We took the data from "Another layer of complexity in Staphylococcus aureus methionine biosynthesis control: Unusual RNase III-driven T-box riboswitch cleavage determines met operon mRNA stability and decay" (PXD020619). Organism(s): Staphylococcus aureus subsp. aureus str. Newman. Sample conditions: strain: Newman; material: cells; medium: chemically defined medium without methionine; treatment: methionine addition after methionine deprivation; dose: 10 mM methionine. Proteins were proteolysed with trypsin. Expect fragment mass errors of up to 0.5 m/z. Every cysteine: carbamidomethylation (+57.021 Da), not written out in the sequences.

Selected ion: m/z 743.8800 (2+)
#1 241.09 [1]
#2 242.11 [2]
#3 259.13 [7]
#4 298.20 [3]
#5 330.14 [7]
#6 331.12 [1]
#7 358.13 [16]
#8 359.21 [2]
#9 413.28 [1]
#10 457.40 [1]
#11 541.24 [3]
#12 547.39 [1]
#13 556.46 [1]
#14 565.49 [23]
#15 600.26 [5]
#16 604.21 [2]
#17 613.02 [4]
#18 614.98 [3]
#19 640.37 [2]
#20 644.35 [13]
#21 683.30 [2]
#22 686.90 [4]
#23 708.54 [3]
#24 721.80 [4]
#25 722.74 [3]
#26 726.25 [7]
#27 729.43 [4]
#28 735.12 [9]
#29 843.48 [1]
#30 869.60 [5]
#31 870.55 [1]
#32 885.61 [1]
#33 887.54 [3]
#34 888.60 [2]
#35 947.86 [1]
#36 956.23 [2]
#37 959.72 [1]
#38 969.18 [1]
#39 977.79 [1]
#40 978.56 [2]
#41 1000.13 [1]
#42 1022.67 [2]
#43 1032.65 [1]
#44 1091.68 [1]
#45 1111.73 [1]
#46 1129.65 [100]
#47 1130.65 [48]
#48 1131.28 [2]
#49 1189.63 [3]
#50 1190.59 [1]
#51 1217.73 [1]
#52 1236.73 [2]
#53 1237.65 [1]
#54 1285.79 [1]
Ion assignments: 259.13 is b3; 298.20 is y2; 330.14 is a4; 358.13 is b4; 359.21 is b4 isotope; 541.24 is y4; 565.49 is y9^2+; 600.26 is b6-H2O; 614.98 is y10^2+; 640.37 is y5; 686.90 is y12^2+; 729.43 is b7-NH3; 735.12 is precursor-H2O^2+; 869.60 is y7; 870.55 is y7 isotope; 1129.65 is y9; 1130.65 is y9 isotope; 1189.63 is b11; 1190.59 is b11 isotope
Call: NSGVPYQTVQDLR[Label:13C(6)15N(4)]
ID confidence: almost certain, 99%
Other possibilities: n/a
Formula: C57[13C]6H101N15[15N]4O22 | Explained intensity: 76% | Bond coverage: 7 of 12 | Protein match: DNA-binding protein (NWMN_1074, A0A0H3K856) | Organism: Staphylococcus aureus | Residues the ladder does not order: S2-G3, P5-Y6, Q7-T8, Q10-D11, L12-R13